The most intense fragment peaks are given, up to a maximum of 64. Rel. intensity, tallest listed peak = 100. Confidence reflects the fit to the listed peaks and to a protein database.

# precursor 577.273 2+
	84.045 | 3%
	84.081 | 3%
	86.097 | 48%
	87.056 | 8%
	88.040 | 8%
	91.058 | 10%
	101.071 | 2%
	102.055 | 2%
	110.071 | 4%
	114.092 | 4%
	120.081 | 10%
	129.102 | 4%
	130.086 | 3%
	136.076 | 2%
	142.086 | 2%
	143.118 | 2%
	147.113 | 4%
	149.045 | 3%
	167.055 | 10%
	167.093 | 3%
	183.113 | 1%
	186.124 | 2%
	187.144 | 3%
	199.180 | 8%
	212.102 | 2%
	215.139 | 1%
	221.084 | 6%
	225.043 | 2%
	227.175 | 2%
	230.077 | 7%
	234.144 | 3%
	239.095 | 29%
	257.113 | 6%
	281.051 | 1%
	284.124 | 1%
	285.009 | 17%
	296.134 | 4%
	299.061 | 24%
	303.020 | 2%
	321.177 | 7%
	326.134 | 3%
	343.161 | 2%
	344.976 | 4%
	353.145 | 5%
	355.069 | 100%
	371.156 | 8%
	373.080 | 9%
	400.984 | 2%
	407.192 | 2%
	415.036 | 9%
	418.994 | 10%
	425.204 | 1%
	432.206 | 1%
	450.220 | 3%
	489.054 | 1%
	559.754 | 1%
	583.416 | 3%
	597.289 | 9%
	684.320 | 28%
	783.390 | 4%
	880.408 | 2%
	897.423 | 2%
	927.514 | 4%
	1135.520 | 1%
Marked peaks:
m/z 147.113: y1
m/z 234.144: y2
m/z 321.177: y3
m/z 450.220: y4
m/z 597.289: y5
m/z 684.320: y6
m/z 783.390: y7
m/z 897.423: y8
m/z 142.086: b1
m/z 257.113: b2
m/z 371.156: b3
m/z 129.102: y1-H2O
m/z 130.086: y1-NH3
m/z 432.206: y4-H2O
m/z 880.408: y8-NH3
m/z 353.145: b3-H2O
m/z 114.092: a1
m/z 343.161: a3
m/z 84.045: Imm-E-H2O
m/z 84.081: Imm-K-NH3
m/z 86.097: Imm-L/I
m/z 87.056: Imm-N
m/z 88.040: Imm-D
m/z 102.055: Imm-E
m/z 120.081: Imm-F
Peptide matches: {"(fo)-IDNVSFESSK": 0.85, "other": 0.15}
PTMs: formylation on the N-terminus; Molecular formula: C49H76N12O20; Backbone bonds with an ion: 9 of 9; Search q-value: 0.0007; Observed mass: 1152.531 Da

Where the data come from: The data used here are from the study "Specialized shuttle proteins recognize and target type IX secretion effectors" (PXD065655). Derived from Flavobacterium johnsoniae. The sample: strain: CJ1827 (streptomycin-resistant derivative of ATCC 17061); material: cell lysate; medium: Casitone Yeast Extract (CYE); extract: anti-GFP co-immunoprecipitation after DSSO cross-linking. Digestion protease: trypsin. Measured on Q Exactive Plus. Fragment peaks have been charge-reduced to 1+ wherever their charge could be determined.